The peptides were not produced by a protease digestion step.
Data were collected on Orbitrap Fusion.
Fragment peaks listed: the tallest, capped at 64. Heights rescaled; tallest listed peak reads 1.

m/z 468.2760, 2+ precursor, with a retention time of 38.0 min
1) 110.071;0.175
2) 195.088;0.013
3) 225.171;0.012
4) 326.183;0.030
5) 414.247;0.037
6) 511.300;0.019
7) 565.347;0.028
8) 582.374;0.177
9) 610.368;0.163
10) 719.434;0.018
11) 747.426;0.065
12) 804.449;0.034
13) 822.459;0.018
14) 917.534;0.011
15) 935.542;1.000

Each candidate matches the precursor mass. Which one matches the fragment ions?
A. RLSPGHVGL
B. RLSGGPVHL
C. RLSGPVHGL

Best fit: C
Looking at matched b and y ions, we get 3 for A, 2 for B and 6 for C.

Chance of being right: 0.99
Peaks accounted for:
326.183 → y3
414.247 → b4
511.300 → b5
610.368 → b6
747.426 → b7
804.449 → b8
582.374 → a6
719.434 → a7
935.542 → precursor
110.071 → imm H